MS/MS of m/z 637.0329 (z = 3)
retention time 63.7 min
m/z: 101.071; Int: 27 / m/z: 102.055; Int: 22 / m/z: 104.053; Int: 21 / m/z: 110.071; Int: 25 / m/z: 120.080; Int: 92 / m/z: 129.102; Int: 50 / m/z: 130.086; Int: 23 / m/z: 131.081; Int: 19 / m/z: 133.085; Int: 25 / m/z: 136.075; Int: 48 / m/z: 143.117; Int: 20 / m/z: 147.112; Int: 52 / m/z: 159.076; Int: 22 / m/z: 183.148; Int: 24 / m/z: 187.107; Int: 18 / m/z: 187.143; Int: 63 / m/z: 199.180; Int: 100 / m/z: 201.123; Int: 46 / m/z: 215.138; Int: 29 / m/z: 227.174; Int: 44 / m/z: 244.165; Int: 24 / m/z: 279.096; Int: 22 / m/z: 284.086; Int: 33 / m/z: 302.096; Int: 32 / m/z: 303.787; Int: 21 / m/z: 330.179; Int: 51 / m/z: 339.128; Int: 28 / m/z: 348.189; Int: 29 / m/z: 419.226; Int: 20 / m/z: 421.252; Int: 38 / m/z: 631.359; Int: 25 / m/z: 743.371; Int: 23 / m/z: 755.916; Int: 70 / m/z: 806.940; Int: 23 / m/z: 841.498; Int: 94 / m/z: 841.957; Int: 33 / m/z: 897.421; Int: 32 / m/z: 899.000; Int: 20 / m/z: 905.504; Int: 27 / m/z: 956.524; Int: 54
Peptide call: ILATPESIKPLDELLEK (0.90)
Chemical formula: C87H149N19O28 | Precursor mass error: -2.7 ppm | Bond coverage: 5 of 16 | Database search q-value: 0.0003 | Observed mass: 1908.077 Da
Ion assignments:
102.055  Imm-E
129.102  y1-H2O
130.086  y1-NH3
147.112  y1
199.180  a2
227.174  b2
631.359  y5
755.916  y13(2+)
841.957  y15(2+)
956.524  y8

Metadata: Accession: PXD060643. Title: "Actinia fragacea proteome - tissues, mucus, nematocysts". The sample comes from Actinia fragacea. Sample details: extract: SDT buffer protein extract, trypsin digest. The sample was digested using trypsin. Instrument = Q Exactive HF; fragmentation = HCD.